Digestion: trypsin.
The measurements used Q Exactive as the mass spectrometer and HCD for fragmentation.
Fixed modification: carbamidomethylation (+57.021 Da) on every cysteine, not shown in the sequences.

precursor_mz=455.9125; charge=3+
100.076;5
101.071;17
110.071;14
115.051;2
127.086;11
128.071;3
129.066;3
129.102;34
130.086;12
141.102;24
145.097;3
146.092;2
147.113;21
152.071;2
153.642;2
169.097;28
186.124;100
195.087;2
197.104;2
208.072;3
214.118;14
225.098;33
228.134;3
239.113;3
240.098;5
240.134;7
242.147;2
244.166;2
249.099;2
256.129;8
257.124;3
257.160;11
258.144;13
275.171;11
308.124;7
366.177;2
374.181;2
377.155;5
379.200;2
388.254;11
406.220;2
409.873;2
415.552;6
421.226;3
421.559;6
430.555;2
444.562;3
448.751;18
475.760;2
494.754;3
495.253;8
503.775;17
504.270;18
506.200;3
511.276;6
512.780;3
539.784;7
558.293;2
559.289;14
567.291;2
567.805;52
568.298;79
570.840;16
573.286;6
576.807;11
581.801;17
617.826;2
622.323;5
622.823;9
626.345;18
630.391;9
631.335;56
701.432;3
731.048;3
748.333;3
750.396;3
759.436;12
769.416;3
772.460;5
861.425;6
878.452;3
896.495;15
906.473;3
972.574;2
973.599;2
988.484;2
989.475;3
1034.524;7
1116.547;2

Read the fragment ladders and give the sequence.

The precursor sits at m/z 455.9125 with charge 3+, so the neutral mass is 1364.716 Da.

y series read C-terminus first; origin at water plus a proton (19.018):
y1 147.113: +128.095 = K
y2 275.171: +128.058 = Q
y3 388.254: +113.083 = L/I
y(n) 630.391: +242.137 = a gap (could be E + L/I, or K + N, in either order)
y(n) 759.436: +129.045 = E
y(n) 896.495: +137.059 = H
End of the y ladder to MH+: 469.23 = a stretch of undetermined residues

Together the steps give {469.23}HE{242.137}LQK, with each open stretch written as its mass. L = Leu or Ile.

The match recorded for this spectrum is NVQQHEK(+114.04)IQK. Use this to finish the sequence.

469.23 Da is NVQQ, whose residues add up to 469.228.
242.137 Da is K(+114.04), whose residues add up to 242.138.
Whole peptide: calculated 1364.716 Da, measured 1364.716.

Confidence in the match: 0.99
Peak labels:
  147.113 y1
  275.171 y2
  388.254 y3
  630.391 y4
  759.436 y5
  896.495 y6
  448.751 y6^2+
  512.780 y7^2+
  576.807 y8^2+
  626.345 y9^2+
  214.118 b2
  129.102 y1-H2O
  130.086 y1-NH3
  257.160 y2-H2O
  258.144 y2-NH3
  503.775 y7-H2O^2+
  504.270 y7-NH3^2+
  567.805 y8-H2O^2+
  568.298 y8-NH3^2+
  617.826 y9-NH3^2+
  186.124 a2
  228.134 VQ internal
  242.147 IQ internal
  257.124 QQ internal
  101.071 Q immonium
  110.071 H immonium